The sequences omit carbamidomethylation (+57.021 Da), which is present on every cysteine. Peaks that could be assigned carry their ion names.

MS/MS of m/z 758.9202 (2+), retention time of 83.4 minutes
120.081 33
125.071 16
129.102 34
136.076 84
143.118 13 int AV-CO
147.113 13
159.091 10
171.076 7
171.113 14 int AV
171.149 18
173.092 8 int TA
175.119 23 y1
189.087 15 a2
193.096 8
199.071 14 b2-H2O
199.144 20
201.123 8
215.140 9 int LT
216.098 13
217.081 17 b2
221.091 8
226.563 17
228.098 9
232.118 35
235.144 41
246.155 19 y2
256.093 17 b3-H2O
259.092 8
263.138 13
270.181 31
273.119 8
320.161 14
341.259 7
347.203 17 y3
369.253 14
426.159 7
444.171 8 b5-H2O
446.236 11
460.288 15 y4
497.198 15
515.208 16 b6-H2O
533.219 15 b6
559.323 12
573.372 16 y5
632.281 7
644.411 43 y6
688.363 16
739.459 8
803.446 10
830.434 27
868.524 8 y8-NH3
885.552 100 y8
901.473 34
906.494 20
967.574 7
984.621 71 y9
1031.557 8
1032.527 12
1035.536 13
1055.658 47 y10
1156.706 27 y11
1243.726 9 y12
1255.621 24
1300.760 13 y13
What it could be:
* DTGSTAVQIALLTAR | confident, 99%
Modifications: none
Chemical formula: C64H113N19O23
Error: +0.1 ppm
Intensity explained: 44%
Backbone bonds with an ion: 12 of 14
Measured neutral mass: 1515.826 Da
Cleavage: one end was not made by the enzyme
Order not fixed by the main ion series: D1-T2, Q8-I9

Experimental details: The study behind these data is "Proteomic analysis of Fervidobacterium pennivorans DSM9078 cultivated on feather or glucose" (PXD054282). The biological source of the sample is Fervidobacterium pennivorans DSM 9078. Conditions of this sample: strain: DSM 9078; genome: CP003260. Proteolysis: trypsin. These spectra were measured on Orbitrap Exploris 480.